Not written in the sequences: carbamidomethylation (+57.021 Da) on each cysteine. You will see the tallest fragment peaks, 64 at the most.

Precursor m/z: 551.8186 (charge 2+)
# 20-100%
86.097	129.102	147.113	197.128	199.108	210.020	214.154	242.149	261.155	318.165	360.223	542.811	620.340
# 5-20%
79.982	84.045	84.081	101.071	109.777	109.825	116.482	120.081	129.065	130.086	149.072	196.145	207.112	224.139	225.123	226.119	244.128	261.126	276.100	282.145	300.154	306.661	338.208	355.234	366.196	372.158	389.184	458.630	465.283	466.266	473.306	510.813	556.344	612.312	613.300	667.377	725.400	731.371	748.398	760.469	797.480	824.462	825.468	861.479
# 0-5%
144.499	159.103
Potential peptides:
* QLIQM[Oxidation]IVNK, 99%
Mass error: +0.9 ppm
Backbone bonds with an ion: 7 of 8
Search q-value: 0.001
Protein match: Saposin B domain-containing protein (DDB_G0286651, Q54LG3)
Neutral mass: 1101.623 Da
What each peak is: immonium Q-NH3 84.045; immonium K-NH3 84.081; immonium L/I 86.097; a1 101.071; y1-H2O 129.102; y1-NH3 130.086; y1 147.113; a2 214.154; b2-H2O 224.139; b2-NH3 225.123; b2 242.149; y2-NH3 244.128; internal M[Oxidation]I 261.126; y2 261.155; internal QM[Oxidation] 276.100; b3-NH3 338.208; b3 355.234; y3 360.223; internal IQM[Oxidation] 389.184; b4-H2O 465.283; b4-NH3 466.266; y4 473.306; p-H2O++ 542.811; y5-CH4SO 556.344; b5-H2O 612.312; b5-NH3 613.300; y5 620.340; b6-H2O 725.400; y6-NH3 731.371; y6 748.398; y7-CH4SO 797.480; b7-H2O 824.462; b7-H2O 13C 825.468; y7 861.479

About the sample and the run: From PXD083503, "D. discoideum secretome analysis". The sample material stems from Dictyostelium discoideum. Experimental condition: material: culture supernatant (secretome); treatment: starvation; time: 6 h; medium: phosphate buffer-sorbitol with 100 µM CaCl2. Digested with trypsin. Instrument of acquisition: Q Exactive.